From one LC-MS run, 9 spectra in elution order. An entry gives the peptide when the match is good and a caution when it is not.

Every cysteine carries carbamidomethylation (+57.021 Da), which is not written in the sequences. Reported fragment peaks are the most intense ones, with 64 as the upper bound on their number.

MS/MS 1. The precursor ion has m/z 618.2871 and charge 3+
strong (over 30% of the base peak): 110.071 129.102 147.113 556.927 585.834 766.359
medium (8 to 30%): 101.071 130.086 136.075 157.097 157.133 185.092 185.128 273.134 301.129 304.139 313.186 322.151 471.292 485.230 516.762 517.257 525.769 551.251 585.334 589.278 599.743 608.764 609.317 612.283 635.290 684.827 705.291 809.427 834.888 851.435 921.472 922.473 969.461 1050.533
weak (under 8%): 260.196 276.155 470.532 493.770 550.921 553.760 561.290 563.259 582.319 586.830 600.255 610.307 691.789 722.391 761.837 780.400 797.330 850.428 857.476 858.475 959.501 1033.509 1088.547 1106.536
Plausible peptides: {"SPHYVYHCSHNPNLK": 0.99}
Fragment assignments:
147.11: y1 +K
260.20: y2 +L
471.29: y4 +PN
585.33: y5 +N
722.39: y6 +H
809.43: y7 +S
969.46: y8 +C
485.23: y8++
553.76: y9++ +H
635.29: y10++ +Y
684.83: y11++ +V
766.36: y12++ +Y
834.89: y13++ +H
556.93: y13+++
589.28: y14+++ +P
185.09: b2 +SP
322.15: b3 +H
691.79: b11++
797.33: b13++ +PN
129.10: y1-H2O
130.09: y1-NH3
304.14: b3-H2O
157.10: a2
612.28: parent-H2O+++
563.26: int(HYVY)
110.07: imm H
136.08: imm Y

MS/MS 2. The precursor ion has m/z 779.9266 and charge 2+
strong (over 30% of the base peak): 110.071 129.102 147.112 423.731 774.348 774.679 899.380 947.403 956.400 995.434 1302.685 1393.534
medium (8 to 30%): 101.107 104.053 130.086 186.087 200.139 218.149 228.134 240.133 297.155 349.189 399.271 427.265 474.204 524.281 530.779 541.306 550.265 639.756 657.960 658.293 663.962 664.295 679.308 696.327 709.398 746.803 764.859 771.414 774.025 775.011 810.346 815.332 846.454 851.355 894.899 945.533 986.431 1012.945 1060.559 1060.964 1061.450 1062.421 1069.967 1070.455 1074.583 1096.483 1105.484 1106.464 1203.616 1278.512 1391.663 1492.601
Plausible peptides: {"KQVEEEIIETGKR": 0.90}
Fragment assignments:
945.53: y8
1074.58: y9 +E
1203.62: y10 +E
1302.69: y11 +V
240.13: b2-NH3
101.11: a1
771.41: parent-NH3++
Apparently also in the isolation window: KANINPAHVDSEDHMESNMAK (3+, m/z 780.02): y1 147.11, b2 200.14, y2 218.15, y3 349.19, b4 427.27, b5 541.31, y5 550.27, y6 679.31, b7 709.40, y7 810.35, b8 846.45, y8 947.40, b10 1060.56, y11 1278.51, b13 1391.66, y12 1393.53, y13 1492.60

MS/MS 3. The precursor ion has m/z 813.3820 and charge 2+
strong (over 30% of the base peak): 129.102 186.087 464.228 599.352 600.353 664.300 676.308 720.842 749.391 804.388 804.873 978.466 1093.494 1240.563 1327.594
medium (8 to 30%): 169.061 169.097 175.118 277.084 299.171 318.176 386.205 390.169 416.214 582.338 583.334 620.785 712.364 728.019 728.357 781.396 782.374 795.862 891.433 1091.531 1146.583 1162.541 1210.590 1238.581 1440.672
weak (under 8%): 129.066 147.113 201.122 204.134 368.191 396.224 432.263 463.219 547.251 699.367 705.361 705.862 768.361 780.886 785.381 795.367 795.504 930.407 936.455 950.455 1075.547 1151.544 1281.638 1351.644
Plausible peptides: {"GQLSFDSSKPDGTMR": 0.99}
Fragment assignments:
175.12: y1 +R
464.23: y4 +GTM
676.31: y6 +PD
891.43: y8 +SK
978.47: y9 +S
1093.49: y10 +D
547.25: y10++
1240.56: y11 +F
620.79: y11++
1327.59: y12 +S
664.30: y12++
1440.67: y13 +L
720.84: y13++
186.09: b2 +GQ
299.17: b3 +L
386.21: b4 +S
950.46: b9
1162.54: b11 +PD
169.06: b2-NH3
368.19: b4-H2O
804.87: parent-NH3++
201.12: int(LS)
463.22: int(LSFD)
Apparently also in the isolation window: M[Oxidation]EISNTSHPFYTGK (2+, m/z 814.36): y1 147.11, y2 204.13, b2 277.08, b3 390.17, y6 712.36, y8 936.46, y10 1151.54, y11 1238.58

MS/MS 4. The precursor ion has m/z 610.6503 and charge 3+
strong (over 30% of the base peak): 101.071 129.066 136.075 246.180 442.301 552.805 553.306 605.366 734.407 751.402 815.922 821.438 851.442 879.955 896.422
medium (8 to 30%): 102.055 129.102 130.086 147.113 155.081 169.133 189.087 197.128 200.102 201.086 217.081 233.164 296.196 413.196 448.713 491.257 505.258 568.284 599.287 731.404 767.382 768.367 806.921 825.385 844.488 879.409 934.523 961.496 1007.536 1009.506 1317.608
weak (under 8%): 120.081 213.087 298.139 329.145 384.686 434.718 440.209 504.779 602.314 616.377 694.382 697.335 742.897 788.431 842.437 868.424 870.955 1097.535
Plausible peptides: {"AGAENRPAELSEYPVVK": 0.99}
Fragment assignments:
147.11: y1 +K
246.18: y2 +V
442.30: y4 +PV
605.37: y5 +Y
734.41: y6 +E
821.44: y7 +S
934.52: y8 +L
694.38: y12++
751.40: y13++ +N
815.92: y14++ +E
851.44: y15++ +A
879.96: y16++ +G
129.07: b2 +AG
200.10: b3 +A
329.15: b4 +E
599.29: b6 +NR
767.38: b8 +PA
896.42: b9 +E
448.71: b9++
1009.51: b10 +L
505.26: b10++
129.10: y1-H2O
130.09: y1-NH3
806.92: y14-H2O++
870.96: y16-H2O++
101.07: a2
868.42: a9
169.13: int(PV-CO)
189.09: int(SE-CO)
197.13: int(PV)
201.09: int(AE)
217.08: int(SE)
296.20: int(PVV)
298.14: int(PAE)
102.06: imm E
136.08: imm Y

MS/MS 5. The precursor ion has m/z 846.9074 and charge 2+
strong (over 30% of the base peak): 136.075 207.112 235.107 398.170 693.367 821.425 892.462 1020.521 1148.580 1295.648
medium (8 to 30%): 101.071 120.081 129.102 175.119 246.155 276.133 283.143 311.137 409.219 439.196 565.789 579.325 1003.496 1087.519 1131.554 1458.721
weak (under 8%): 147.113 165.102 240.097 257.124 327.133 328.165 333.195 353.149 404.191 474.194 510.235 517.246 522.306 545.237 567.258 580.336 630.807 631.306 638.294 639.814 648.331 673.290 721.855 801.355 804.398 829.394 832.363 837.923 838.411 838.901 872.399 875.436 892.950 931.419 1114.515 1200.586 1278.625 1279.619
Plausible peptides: {"AYYFQQAQNGLYAR": 0.99}
Fragment assignments:
175.12: y1 +R
246.16: y2 +A
409.22: y3 +Y
522.31: y4 +L
579.33: y5 +G
693.37: y6 +N
821.43: y7 +Q
892.46: y8 +A
1020.52: y9 +Q
1148.58: y10 +Q
1295.65: y11 +F
648.33: y11++
1458.72: y12 +Y
235.11: b2 +AY
398.17: b3 +Y
545.24: b4 +F
801.36: b6 +QQ
872.40: b7 +A
804.40: y7-NH3
875.44: y8-NH3
1003.50: y9-NH3
1131.55: y10-NH3
1278.63: y11-NH3
639.81: y11-NH3++
207.11: a2
517.25: a4
257.12: int(QQ)
276.13: int(FQ)
283.14: int(YF-CO)
311.14: int(YF)
327.13: int(YY)
404.19: int(FQQ)
439.20: int(YFQ)
567.26: int(YFQQ)
101.07: imm Q
120.08: imm F
136.08: imm Y
1279.62: y11-NH3 isotope

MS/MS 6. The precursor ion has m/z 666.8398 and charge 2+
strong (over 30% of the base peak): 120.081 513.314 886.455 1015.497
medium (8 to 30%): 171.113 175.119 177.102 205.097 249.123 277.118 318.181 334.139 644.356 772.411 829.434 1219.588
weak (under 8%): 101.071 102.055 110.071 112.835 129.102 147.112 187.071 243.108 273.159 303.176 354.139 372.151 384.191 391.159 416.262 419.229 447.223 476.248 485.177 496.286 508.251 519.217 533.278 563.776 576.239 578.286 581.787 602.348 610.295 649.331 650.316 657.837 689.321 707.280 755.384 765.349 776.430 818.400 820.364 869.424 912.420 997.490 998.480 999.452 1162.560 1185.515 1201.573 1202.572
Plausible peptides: {"IGFEGGQMPLQR": 0.75, "IGFEGGQMPIQR": 0.20}
Fragment assignments, assuming the first:
175.12: y1 +R
303.18: y2 +Q
416.26: y3 +L
513.31: y4 +P
644.36: y5 +M
772.41: y6 +Q
829.43: y7 +G
886.46: y8 +G
1015.50: y9 +E
508.25: y9++
1162.56: y10 +F
581.79: y10++
1219.59: y11 +G
610.30: y11++
171.11: b2 +IG
318.18: b3 +F
447.22: b4 +E
689.32: b7 +GGQ
820.36: b8 +M
496.29: y4-NH3
755.38: y6-NH3
869.42: y8-NH3
997.49: y9-H2O
998.48: y9-NH3
1201.57: y11-H2O
419.23: a4
657.84: parent-H2O++
187.07: int(EG)
243.11: int(GGQ)
249.12: int(FE-CO)
277.12: int(FE)
372.15: int(EGGQ)
391.16: int(GFEG)
101.07: imm Q
102.06: imm E
120.08: imm F
1202.57: y11-H2O isotope
Apparently also in the isolation window: FGESFDEAQFR (2+, m/z 666.80): b2 205.10, b3 334.14, y6 765.35, y7 912.42, y8 999.45, y10 1185.52

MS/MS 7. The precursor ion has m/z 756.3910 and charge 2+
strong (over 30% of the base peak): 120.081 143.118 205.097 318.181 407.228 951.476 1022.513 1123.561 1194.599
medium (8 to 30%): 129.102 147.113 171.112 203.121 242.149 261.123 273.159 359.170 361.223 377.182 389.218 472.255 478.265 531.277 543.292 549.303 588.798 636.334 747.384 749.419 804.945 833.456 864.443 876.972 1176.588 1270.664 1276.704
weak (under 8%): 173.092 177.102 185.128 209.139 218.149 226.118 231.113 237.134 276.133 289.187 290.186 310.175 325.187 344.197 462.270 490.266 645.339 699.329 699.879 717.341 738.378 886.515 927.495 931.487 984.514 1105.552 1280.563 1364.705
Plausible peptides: {"FGIATASDLSAAPYK": 0.99}
Fragment assignments:
147.11: y1 +K
310.18: y2 +Y
407.23: y3 +P
478.27: y4 +A
549.30: y5 +A
636.33: y6 +S
749.42: y7 +L
864.44: y8 +D
951.48: y9 +S
1022.51: y10 +A
1123.56: y11 +T
1194.60: y12 +A
1364.71: y14 +GI
205.10: b2 +FG
318.18: b3 +I
389.22: b4 +A
490.27: b5 +T
1105.55: b12
129.10: y1-H2O
1176.59: y12-H2O
588.80: y12-H2O++
645.34: y13-H2O++
472.26: b5-H2O
543.29: b6-H2O
177.10: a2
290.19: a3
361.22: a4
462.27: a5
747.38: parent-H2O++
143.12: int(GI-CO)
171.11: int(GI)
173.09: int(AT)
185.13: int(IA)
242.15: int(GIA)
261.12: int(PY)
120.08: imm F

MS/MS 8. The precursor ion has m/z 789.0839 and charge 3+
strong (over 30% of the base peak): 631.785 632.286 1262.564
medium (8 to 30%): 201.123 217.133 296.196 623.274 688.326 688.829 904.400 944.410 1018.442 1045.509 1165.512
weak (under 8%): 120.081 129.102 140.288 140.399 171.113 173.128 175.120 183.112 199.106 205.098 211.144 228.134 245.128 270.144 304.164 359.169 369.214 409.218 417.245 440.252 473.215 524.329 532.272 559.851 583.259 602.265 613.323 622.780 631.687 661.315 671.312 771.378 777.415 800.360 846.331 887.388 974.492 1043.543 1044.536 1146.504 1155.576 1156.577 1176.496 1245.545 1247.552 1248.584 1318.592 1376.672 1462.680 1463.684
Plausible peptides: {"TPAVAGKPLLVATTTGSEFDAYR": 0.90}
Fragment assignments:
175.12: y1 +R
409.22: y3 +AY
671.31: y5 +FD
800.36: y6 +E
887.39: y7 +S
944.41: y8 +G
1146.50: y10 +TT
1247.55: y11 +T
1318.59: y12 +A
199.11: b2 +TP
270.14: b3 +A
369.21: b4 +V
440.25: b5 +A
524.33: b11++
559.85: b12++ +A
171.11: a2
120.08: imm F
Apparently also in the isolation window: ISIPFNNEEDLER (2+, m/z 788.38): b2 201.12, y2 304.16, y3 417.25, y4 532.27, y5 661.32, y7 904.40, y8 1018.44, y9 1165.51, y10 1262.56, y12 1462.68

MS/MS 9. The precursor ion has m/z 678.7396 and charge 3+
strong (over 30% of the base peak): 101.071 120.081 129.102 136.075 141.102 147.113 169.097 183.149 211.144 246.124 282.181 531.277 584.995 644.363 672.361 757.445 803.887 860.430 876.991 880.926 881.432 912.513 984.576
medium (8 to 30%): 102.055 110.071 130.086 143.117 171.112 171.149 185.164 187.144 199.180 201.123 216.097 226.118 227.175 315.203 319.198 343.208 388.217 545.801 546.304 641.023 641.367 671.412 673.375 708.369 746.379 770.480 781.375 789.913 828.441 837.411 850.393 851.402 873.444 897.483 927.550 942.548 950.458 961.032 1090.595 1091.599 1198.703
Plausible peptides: {"LGIQVVVPQGTTAVVALPGSK": 0.90}
Fragment assignments:
147.11: y1 +K
388.22: y4 +PGS
671.41: y7 +VAL
770.48: y8 +V
942.55: y10 +TA
171.11: b2 +LG
129.10: y1-H2O
130.09: y1-NH3
143.12: a2
101.07: imm Q

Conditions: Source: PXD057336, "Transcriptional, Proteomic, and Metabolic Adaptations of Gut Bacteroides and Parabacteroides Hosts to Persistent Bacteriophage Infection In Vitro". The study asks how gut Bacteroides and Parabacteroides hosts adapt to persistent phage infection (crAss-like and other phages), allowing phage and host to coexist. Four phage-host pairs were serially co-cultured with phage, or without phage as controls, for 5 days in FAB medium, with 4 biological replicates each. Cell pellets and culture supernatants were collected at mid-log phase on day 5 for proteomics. Pellets and lyophilized supernatants were lysed in SDS/TEAB, reduced with DTT, alkylated with IAA and trypsin-digested on S-Trap columns. 1D nanoLC-MS/MS ran on a 75 cm C18 column with a 140 min gradient on an Orbitrap Exploris 480, top-15 DDA. Cleaved with trypsin. Peptides were fragmented with HCD and the spectra were recorded on Orbitrap Exploris 480.